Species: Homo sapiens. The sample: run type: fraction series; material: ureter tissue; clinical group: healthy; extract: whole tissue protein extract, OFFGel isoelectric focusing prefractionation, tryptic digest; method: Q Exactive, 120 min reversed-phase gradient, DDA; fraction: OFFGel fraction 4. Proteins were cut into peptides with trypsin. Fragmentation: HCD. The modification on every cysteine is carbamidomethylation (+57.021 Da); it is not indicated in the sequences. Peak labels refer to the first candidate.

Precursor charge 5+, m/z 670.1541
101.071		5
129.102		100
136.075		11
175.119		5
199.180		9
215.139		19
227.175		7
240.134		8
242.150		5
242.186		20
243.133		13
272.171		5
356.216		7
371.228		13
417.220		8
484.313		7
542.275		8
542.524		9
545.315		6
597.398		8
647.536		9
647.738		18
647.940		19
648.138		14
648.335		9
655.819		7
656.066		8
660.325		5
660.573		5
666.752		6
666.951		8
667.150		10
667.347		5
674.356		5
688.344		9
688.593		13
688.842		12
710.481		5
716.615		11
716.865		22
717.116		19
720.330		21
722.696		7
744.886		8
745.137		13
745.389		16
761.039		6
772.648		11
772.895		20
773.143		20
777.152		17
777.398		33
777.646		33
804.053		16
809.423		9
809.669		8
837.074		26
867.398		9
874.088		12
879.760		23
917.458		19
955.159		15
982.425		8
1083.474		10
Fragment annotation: 101.071 (imm(Q)), 136.075 (imm(Y)), 175.119 (y1), 242.186 (b2), 356.216 (internal-EIL), 371.228 (b3), 417.220 (y4), 484.313 (b4), 545.315 (y5), 597.398 (b5), 647.536 (y27^5+), 647.738 (y27^5+ isotope), 647.940 (y27^5+ 2nd isotope), 648.138 (y27^5+ 3rd isotope), 666.752 (precursor-NH3^5+), 666.951 (precursor-NH3^5+ isotope), 667.150 (precursor-NH3^5+ 2nd isotope), 667.347 (precursor-NH3^5+ 3rd isotope), 674.356 (y6), 710.481 (b6), 722.696 (y18^3+), 745.389 (y7), 761.039 (y19^3+), 804.053 (y20^3+), 837.074 (y21^3+), 879.760 (y22^3+), 917.458 (y23^3+), 955.159 (y24^3+)
Proposed sequence: LKEILLQVEDERKMAEQYKEQAEKGNAR
Probability correct: 99%
Elemental formula: C143H240N42O48S
Monoisotopic mass: 3345.7351 Da
Observed mass: 3345.734 Da